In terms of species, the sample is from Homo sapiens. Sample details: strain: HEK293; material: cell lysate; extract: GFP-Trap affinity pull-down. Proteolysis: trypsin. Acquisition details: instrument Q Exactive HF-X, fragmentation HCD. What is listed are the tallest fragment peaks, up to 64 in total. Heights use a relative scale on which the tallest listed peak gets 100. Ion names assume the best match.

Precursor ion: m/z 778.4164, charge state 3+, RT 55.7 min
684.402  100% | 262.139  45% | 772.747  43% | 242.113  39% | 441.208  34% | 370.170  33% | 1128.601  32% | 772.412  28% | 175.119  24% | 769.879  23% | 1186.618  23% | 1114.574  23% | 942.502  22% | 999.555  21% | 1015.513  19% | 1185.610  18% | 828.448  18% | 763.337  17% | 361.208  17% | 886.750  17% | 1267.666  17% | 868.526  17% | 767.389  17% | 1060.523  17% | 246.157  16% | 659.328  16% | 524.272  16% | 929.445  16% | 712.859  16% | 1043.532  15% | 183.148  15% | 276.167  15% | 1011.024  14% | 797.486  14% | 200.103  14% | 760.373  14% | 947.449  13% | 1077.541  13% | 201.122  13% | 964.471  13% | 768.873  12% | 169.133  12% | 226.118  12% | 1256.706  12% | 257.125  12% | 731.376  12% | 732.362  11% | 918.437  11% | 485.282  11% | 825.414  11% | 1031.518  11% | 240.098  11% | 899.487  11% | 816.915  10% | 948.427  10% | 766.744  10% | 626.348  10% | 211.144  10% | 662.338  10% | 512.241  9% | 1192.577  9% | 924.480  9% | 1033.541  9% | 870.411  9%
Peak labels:
175.119 y1
183.148 IP-CO internal
200.103 b2
211.144 IP internal
246.157 y2
659.328 b12-NH3^2
684.402 y6
760.373 b14-NH3^2
768.873 b14^2
772.412 prec-H2O^3
772.747 prec-NH3^3
797.486 y7
816.915 b15-NH3^2
825.414 b15^2
868.526 y8
942.502 y17^2
947.449 b9-NH3
964.471 b9
999.555 y9
1011.024 y18^2
1060.523 b10-NH3
1077.541 b10
1128.601 y10
1256.706 y11
Rank 1: QALHSGQNQLKEMAIPVLEAR - firm, 99%
Modified residues: none
Theoretical neutral mass: 2332.2321 Da
Precursor mass error: -2.0 ppm
Source protein: Delta-1-pyrroline-5-carboxylate synthase (ALDH18A1, P54886)
Position in protein: 139-159
Taxon: Homo sapiens
Neutral mass: 2332.227 Da
Order not fixed by the main ion series: Q1-A2, S5-Q9, P16-E19